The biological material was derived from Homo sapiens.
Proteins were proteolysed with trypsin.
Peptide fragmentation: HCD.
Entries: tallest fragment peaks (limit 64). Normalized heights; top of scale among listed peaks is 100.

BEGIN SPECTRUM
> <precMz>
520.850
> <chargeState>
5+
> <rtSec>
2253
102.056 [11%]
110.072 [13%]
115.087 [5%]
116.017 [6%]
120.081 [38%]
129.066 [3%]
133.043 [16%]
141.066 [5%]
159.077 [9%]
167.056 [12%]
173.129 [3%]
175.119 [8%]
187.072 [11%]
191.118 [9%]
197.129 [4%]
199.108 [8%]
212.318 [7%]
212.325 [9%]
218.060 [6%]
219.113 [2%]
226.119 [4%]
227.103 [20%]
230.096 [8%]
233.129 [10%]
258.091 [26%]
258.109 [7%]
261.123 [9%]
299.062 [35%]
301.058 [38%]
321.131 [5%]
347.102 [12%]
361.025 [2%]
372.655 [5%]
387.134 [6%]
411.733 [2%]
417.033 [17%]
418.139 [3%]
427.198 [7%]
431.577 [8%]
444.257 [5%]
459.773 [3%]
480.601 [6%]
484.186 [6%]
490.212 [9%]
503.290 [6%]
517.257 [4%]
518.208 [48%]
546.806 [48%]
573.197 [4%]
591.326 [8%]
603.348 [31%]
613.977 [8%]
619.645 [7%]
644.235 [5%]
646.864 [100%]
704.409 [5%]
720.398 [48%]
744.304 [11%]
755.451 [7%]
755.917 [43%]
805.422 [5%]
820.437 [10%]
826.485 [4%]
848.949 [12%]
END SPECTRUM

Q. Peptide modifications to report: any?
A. The answer is yes: carbamidomethylation on C4 and carbamidomethylation on C7.

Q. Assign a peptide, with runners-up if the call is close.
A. PYPC[Carbamidomethyl]PEC[Carbamidomethyl]GEAFSLSSHLLSHRR
Certainty: very high, 99%

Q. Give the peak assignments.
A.
m/z 102.056: immonium E
m/z 110.072: immonium H
m/z 120.081: immonium F
m/z 133.043: immonium C(cam)
m/z 159.077: GE-CO internal
m/z 175.119: y1
m/z 187.072: GE internal
m/z 191.118: AF-CO internal
m/z 199.108: PE-CO internal
m/z 218.060: C[Carbamidomethyl]G internal
m/z 219.113: AF internal
m/z 227.103: PE internal
m/z 230.096: PC[Carbamidomethyl]-CO internal
m/z 233.129: a2
m/z 258.091: PC[Carbamidomethyl] internal
m/z 258.109: GEA internal
m/z 261.123: b2
m/z 347.102: EC[Carbamidomethyl]G internal
m/z 387.134: C[Carbamidomethyl]PE internal
m/z 418.139: C[Carbamidomethyl]GEA internal
m/z 431.577: y11(3+)
m/z 459.773: y7(2+)
m/z 480.601: y12(3+)
m/z 484.186: PC[Carbamidomethyl]PE internal
m/z 490.212: a4
m/z 503.290: y8(2+)
m/z 518.208: b4
m/z 546.806: y9(2+)
m/z 573.197: PEC[Carbamidomethyl]GE internal
m/z 603.348: y10(2+)
m/z 619.645: y16(3+)
m/z 644.235: PEC[Carbamidomethyl]GEA internal
m/z 646.864: y11(2+)
m/z 720.398: y12(2+)
m/z 744.304: b6
m/z 755.917: y13(2+)
m/z 820.437: y14(2+)
m/z 848.949: y15(2+)

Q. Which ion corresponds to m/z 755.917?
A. It is y13(2+) at m/z 755.917: the last 13 residues (AFSLSSHLLSHRR), charge 2+.